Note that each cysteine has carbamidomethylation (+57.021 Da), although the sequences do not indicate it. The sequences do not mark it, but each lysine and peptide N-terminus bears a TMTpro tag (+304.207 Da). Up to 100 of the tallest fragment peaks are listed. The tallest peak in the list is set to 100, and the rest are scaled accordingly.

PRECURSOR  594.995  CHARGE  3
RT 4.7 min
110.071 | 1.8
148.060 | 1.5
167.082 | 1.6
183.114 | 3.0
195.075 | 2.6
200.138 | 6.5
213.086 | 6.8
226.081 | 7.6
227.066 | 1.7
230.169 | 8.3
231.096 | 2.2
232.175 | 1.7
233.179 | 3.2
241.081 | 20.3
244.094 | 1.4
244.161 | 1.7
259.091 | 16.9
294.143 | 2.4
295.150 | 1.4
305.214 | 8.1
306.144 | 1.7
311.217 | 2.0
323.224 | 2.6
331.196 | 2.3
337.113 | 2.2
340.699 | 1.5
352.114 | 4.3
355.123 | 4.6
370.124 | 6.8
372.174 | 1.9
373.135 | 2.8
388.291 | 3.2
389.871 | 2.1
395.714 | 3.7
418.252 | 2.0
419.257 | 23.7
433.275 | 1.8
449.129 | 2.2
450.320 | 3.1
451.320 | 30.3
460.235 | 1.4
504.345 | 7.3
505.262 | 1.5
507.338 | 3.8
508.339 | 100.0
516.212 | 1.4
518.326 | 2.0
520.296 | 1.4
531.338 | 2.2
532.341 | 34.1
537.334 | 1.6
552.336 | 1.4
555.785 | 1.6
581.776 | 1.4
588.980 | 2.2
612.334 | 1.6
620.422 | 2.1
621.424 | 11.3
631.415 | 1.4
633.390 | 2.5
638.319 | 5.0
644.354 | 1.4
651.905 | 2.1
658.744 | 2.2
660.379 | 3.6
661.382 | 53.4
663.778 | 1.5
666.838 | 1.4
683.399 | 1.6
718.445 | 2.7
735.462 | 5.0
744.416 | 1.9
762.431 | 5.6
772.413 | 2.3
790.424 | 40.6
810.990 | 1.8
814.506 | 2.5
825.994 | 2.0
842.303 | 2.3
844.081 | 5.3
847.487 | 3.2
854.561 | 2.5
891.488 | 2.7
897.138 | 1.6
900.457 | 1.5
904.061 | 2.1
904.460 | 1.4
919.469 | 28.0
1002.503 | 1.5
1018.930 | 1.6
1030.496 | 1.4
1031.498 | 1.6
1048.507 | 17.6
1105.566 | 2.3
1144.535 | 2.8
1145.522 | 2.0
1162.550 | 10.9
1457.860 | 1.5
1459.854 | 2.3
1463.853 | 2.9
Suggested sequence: NLEEEENLGK (99%)
Modifications: only the fixed ones; Chemical formula: C64[13C]14H129N15[15N]4O27; Calculated monoisotopic mass: 1781.9656 Da; Explained intensity: 73%; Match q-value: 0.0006; Source protein: Nestin (NES, P48681); Position in protein: 916-925
Peaks accounted for: y2 (508.34) | b3 (661.38) | b4 (790.42) | b2 (532.34) | y1 (451.32) | b5 (919.47) | b1 (419.26) | int(EE-H2O) (241.08) | b6 (1048.51) | int(EE) (259.09) | y3 (621.42) | b7 (1162.55) | whole tag (305.21) | int(EN-H2O) (226.08) | a2 (504.35) | a4 (762.43) | y4 (735.46) | int(EEN-H2O) (355.12) | y5-NH3 (847.49) | b7-H2O (1144.54) | int(EEN) (373.14) | y4-NH3 (718.45) | a3 (633.39) | b4-H2O (772.41) | y7-NH3 (1105.57) | int(EE-CO) (231.10) | y3 2+ (311.22) | b7-NH3 (1145.52) | int(LEE) (372.17) | b6-H2O isotope (1031.50) | b3-NH3 (644.35) | int(EN) (244.09) | b6-H2O (1030.50)

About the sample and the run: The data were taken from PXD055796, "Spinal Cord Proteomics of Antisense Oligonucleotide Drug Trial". Source species: Homo sapiens. The sample: run type: fraction series; material: spinal cord tissue; extract: high-pH reversed-phase peptide fraction; fraction: 43. Digestion was done with trypsin. Fragment spectra were generated by HCD and measured on Orbitrap Astral.